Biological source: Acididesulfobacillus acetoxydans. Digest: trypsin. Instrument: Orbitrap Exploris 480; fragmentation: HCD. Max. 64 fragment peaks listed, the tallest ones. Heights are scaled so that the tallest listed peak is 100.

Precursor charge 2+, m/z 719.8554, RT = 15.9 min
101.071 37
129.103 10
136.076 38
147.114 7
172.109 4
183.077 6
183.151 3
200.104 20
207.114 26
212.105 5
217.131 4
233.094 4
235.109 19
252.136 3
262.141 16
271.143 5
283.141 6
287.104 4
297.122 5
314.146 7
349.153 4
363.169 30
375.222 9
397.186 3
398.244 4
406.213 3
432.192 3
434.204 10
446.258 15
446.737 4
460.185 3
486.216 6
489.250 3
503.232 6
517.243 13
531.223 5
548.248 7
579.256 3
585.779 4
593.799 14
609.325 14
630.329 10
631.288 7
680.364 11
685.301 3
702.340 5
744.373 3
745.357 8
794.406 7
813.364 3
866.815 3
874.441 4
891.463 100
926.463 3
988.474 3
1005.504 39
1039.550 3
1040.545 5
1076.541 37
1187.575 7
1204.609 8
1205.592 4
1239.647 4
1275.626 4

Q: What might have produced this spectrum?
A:
* YAQANPNAYAIDK - almost certain

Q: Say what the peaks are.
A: 101.071 imm Q, 129.103 y1-H2O, 136.076 imm Y, 147.114 y1, 172.109 int(AQ-CO), 200.104 int(AQ), 207.114 a2, 212.105 int(NP), 235.109 b2, 262.141 y2, 271.143 int(AQA), 283.141 int(ANP), 314.146 int(QAN), 349.153 int(NAY), 363.169 b3, 375.222 y3, 397.186 int(ANPN), 406.213 a4, 434.204 b4, 446.258 y4, 517.243 int(PNAYA), 531.223 b5-NH3, 548.248 b5, 593.799 y11-H2O++, 609.325 y5, 630.329 int(PNAYAI), 680.364 y6, 794.406 y7, 813.364 b8-NH3, 874.441 y8-NH3, 891.463 y8, 988.474 y9-NH3, 1005.504 y9, 1076.541 y10, 1187.575 y11-NH3, 1204.609 y11, 1275.626 y12